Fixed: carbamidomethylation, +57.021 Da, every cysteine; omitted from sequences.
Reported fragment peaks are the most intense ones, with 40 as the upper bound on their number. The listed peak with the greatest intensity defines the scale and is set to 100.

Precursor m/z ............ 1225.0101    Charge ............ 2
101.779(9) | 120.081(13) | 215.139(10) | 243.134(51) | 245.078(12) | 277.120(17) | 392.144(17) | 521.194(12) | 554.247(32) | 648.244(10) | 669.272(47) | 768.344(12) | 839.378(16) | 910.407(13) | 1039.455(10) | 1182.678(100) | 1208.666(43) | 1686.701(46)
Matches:
#1 LEFEDEPEYEEEAAVDYDEK, highly likely
PTMs: none
Precursor error: +1.6 ppm
Matched intensity: 63%
Cleavages seen: 8 of 19
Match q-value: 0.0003
Fragment ions:
120.08 → imm. F
215.14 → a2
243.13 → b2
245.08 → ED internal
277.12 → EF internal
392.14 → FED internal
554.25 → y4
669.27 → y5
768.34 → y6
839.38 → y7
910.41 → y8
1039.46 → y9
1686.70 → y14

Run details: Protein cleavage by trypsin. MS/MS acquired on Q Exactive.